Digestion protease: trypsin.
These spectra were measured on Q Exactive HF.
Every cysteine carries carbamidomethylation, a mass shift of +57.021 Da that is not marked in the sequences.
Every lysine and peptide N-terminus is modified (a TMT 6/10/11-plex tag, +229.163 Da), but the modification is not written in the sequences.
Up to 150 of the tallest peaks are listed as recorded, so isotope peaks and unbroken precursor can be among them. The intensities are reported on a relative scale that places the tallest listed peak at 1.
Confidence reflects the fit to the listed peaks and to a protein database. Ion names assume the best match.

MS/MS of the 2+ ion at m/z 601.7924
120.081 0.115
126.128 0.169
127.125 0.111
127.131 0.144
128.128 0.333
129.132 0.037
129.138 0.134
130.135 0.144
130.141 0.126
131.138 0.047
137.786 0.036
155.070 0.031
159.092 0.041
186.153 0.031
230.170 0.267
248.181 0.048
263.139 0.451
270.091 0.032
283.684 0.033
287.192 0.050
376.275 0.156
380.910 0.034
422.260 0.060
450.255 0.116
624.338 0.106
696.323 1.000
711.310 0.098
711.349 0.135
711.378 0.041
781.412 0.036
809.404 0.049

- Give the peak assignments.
  y2 +PF = 263.139, b1 +G = 287.192, b2 +Y = 450.255, b4 +MD = 696.323, b5 +L = 809.404, a2 = 422.260, a5 = 781.412, imm F = 120.081, cleaved tag = 230.170, tag reporter = 126.128, tag reporter = 127.125, tag reporter = 127.131, tag reporter = 128.128, tag reporter = 129.132, tag reporter = 129.138, tag reporter = 130.135, tag reporter = 130.141, tag reporter = 131.138

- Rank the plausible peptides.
  1) GYMDLMPF, probability 98%